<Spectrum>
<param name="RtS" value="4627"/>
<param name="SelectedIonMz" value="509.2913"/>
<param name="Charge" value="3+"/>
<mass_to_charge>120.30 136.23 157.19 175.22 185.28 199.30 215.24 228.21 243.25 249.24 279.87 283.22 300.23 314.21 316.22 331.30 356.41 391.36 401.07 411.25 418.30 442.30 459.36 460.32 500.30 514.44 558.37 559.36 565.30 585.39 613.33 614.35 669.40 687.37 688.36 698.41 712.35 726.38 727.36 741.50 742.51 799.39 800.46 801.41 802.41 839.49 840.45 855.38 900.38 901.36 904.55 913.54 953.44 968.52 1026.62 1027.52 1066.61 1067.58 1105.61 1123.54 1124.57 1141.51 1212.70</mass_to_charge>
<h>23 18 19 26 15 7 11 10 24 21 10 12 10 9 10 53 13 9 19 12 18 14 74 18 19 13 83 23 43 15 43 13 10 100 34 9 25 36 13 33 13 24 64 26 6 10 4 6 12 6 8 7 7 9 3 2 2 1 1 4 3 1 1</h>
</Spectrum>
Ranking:
1. LAEGELLLEVQGVR: confident
Elemental formula: C67H116N18O22; Monoisotopic mass: 1524.8512 Da; Precursor error: +0.6 ppm; Cleavages seen: 10 of 13; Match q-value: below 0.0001; Measured neutral mass: 1524.852 Da
Annotation: 157.19: a2 or y1-H2O, 175.22: y1, 185.28: b2, 279.87: y5(2+), 314.21: b3, 331.30: y3, 401.07: y7(2+), 411.25: b8-H2O(2+), 442.30: y4-NH3, 459.36: y4, 460.32: y4 isotope, 500.30: b5, 558.37: y5, 559.36: y5 isotope, 585.39: a6, 613.33: b6, 614.35: b6 isotope, 669.40: y6-H2O, 687.37: y6, 688.36: y6 isotope, 726.38: b7, 727.36: b7 isotope, 800.46: y7, 801.41: y7 isotope, 839.49: b8, 840.45: b8 isotope, 913.54: y8, 968.52: b9, 1026.62: y9, 1027.52: y9 isotope, 1212.70: y11

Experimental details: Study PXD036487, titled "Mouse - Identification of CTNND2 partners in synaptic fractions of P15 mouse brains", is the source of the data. Species of origin: Mus musculus. Conditions of this sample: strain: Swiss; material: brain synaptic membrane fraction; time: postnatal day 15. Proteolysis was carried out with trypsin. Spectra were recorded on Orbitrap Fusion using HCD fragmentation. Low-resolution MS/MS; allow 0.5 m/z on fragment masses.